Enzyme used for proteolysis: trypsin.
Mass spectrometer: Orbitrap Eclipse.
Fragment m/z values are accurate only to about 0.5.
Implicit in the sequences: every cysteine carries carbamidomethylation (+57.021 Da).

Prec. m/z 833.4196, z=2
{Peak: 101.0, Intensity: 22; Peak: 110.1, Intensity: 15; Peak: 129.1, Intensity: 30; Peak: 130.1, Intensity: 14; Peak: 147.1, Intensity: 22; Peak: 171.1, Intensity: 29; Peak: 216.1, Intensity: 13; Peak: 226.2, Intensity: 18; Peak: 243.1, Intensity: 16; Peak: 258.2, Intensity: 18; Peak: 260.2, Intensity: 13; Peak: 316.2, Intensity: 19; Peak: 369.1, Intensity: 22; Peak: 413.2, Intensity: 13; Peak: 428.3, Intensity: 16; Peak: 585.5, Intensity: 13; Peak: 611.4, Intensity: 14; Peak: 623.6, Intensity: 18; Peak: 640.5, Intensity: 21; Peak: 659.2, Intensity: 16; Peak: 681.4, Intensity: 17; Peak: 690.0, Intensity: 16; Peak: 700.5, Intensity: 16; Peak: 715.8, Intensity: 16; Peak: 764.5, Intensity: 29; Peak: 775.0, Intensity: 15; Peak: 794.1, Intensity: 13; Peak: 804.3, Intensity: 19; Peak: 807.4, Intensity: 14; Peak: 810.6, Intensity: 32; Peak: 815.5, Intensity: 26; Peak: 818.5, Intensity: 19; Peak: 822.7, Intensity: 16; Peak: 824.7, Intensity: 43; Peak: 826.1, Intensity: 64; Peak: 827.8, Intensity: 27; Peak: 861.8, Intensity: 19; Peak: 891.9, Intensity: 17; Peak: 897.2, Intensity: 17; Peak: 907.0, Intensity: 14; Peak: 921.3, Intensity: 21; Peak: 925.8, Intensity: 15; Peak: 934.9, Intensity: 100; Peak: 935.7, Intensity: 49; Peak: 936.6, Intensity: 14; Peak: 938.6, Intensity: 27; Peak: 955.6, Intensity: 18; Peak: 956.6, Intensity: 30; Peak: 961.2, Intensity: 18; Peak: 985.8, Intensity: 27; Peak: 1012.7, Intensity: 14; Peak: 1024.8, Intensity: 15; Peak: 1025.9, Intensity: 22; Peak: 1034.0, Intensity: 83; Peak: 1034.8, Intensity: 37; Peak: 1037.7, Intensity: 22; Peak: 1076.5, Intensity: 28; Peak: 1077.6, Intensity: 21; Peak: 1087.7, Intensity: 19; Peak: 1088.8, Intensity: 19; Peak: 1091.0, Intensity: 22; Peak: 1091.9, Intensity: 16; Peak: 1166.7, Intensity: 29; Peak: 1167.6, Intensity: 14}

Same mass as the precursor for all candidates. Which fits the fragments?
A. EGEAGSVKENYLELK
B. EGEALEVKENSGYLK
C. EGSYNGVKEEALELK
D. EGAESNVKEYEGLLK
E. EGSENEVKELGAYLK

Choose B, EGEALEVKENSGYLK.

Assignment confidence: very high
Ions assigned: 147.1 is y1, 260.2 is y2, 681.4 is y6, 810.6 is y7, 938.6 is y8, 1037.7 is y9, 1166.7 is y10, 640.5 is y11^2+, 316.2 is b3, 985.8 is b9, 369.1 is b4-H2O, 611.4 is b6-H2O, 824.7 is precursor-H2O^2+, 1167.6 is y10 iso1